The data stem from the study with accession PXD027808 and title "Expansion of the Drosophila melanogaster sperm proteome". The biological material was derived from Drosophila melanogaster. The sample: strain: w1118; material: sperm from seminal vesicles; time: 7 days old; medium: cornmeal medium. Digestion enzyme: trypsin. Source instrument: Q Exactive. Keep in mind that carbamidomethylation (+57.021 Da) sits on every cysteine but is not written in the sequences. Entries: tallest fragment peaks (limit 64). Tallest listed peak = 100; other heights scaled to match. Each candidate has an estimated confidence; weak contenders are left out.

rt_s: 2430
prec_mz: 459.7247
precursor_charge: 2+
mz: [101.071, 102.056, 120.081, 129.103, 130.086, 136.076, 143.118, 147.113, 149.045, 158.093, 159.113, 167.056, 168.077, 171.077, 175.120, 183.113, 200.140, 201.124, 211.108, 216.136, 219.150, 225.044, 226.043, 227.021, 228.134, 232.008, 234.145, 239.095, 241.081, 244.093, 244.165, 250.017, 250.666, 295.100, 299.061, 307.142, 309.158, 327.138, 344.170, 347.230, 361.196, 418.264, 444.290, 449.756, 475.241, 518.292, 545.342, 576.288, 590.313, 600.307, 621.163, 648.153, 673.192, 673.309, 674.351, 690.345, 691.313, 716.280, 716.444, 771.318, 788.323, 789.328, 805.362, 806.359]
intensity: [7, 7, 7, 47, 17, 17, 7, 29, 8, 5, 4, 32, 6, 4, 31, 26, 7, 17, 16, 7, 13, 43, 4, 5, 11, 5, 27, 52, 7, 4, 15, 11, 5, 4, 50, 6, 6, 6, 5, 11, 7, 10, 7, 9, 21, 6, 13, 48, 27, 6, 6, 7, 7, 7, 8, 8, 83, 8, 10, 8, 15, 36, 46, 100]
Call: LNDTNWR
Confidence in the match: very strong
Elemental formula: C39H59N13O13; Precursor mass error: -0.7 ppm; Matched intensity: 28%; Measured neutral mass: 917.435 Da; Order not fixed by the main ion series: none
What each peak is: 175.120 (y1+) | 361.196 (y2+) | 475.241 (y3+) | 576.288 (y4+) | 691.313 (y5+) | 805.362 (y6+) | 228.134 (b2+) | 158.093 (y1-NH3+) | 344.170 (y2-NH3+) | 673.309 (y5-H2O+) | 788.323 (y6-NH3+) | 211.108 (b2-NH3+) | 200.140 (a2+)